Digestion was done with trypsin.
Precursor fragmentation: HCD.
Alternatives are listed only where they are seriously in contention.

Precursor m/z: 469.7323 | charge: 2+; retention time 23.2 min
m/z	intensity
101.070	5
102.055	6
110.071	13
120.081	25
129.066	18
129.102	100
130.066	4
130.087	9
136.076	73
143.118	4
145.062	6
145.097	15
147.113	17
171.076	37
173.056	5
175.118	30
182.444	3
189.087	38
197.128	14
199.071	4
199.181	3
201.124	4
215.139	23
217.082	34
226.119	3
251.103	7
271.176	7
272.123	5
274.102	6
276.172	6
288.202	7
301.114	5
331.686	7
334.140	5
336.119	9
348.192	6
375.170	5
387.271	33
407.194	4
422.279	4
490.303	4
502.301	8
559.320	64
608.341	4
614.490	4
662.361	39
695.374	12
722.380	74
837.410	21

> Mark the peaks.
136.076: immonium Y; 145.062: internal-GD-CO; 173.056: internal-GD; 175.118: y1; 189.087: a2; 199.071: b2-H2O; 217.082: b2; 271.176: y2-NH3; 272.123: internal-GDV; 288.202: y2; 336.119: internal-DYG; 387.271: y3; 502.301: y4; 559.320: y5; 722.380: y6; 837.410: y7

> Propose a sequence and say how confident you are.
TDYGDVIR
Confidence in the match: very strong

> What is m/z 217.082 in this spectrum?
At m/z 217.082: b2, corresponding to the first 2 residues (TD), charge 1+.